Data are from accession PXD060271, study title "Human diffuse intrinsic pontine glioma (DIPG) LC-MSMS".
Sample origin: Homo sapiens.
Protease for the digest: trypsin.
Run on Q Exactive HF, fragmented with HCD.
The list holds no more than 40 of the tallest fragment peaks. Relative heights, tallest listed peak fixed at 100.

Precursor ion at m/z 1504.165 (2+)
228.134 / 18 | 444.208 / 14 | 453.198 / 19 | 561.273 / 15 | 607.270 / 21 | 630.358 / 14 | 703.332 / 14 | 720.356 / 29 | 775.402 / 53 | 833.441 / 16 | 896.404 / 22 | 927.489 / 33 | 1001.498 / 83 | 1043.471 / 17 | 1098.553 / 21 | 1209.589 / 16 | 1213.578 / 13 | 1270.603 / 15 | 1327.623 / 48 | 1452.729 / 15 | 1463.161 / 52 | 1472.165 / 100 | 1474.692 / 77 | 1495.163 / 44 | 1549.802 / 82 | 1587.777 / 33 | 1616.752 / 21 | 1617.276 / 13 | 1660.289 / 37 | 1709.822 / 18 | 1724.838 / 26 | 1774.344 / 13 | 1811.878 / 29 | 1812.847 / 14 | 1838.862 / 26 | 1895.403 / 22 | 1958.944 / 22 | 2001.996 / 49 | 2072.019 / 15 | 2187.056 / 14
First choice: EGSGGGGGM[+15.9949]DDIFSHIFGGGLFGFMGNQSR (confidence 0.90)
Modified residues: oxidation on M9
Calculated mass: 3006.3025 Da
Protein's organism: Homo sapiens
Precursor neutral mass: 3006.315 Da
Order not shown by the fragments: E1-D10, G20-L21, G23-M25, G26-R30
Explained peaks: [(228.134, "int GGL"), (561.273, "y5"), (896.404, "y8"), (1043.471, "y9"), (1213.578, "y11"), (1270.603, "y12"), (1327.623, "y13"), (1472.165, "p-CH4SO²⁺"), (1474.692, "y14"), (1495.163, "p-H2O²⁺"), (1587.777, "y15"), (1724.838, "y16"), (1811.878, "y17"), (1958.944, "y18"), (2072.019, "y19"), (2187.056, "y20")]